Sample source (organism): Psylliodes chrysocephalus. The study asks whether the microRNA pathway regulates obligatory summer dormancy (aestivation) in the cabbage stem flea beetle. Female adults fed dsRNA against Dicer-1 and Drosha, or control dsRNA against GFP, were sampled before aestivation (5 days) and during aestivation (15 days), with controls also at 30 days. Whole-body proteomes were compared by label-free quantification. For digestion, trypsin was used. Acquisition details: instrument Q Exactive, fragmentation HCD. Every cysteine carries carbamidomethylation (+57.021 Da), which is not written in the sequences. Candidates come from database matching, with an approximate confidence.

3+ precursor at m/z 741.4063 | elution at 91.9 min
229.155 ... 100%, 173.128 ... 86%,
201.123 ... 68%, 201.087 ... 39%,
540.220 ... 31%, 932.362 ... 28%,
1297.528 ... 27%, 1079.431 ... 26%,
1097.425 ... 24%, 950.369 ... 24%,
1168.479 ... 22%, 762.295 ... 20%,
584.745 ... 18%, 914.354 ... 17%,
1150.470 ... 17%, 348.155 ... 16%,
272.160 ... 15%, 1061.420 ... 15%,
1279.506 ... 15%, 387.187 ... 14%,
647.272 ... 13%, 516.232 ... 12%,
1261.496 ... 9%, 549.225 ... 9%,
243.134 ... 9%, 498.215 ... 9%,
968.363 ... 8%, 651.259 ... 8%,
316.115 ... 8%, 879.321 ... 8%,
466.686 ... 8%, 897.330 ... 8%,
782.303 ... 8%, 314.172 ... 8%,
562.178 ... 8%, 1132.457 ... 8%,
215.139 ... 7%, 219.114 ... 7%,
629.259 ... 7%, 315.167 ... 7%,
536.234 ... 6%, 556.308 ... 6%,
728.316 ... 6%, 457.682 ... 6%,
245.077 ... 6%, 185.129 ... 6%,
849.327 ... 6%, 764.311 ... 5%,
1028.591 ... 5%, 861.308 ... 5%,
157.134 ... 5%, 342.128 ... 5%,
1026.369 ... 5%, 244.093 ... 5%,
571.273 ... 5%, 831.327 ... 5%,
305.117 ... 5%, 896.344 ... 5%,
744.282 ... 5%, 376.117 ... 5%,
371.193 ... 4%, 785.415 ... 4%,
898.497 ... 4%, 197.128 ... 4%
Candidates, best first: {"LSNLQTQLNQELQDALAIPI": "90%"}
Mods: none
Theoretical neutral mass: 2221.1954 Da
Mass error: +0.7 ppm
Intensity explained: 31%
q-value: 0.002
Source protein: DNA-directed RNA polymerase II subunit RPB3 (PSYICH_LOCUS1208, A0A9P0G1Z0)
Position in protein: 256-275
Measured neutral mass: 2221.197 Da
Order not fixed by the main ion series: L1-S2, L4-Q5, T6-Q7, N9-I18, P19-I20
What each peak is: y2 = 229.155, b2 = 201.123, b3 = 315.167, b5 = 556.308, b7 = 785.415, b8 = 898.497, a2 = 173.128, int QEL = 371.193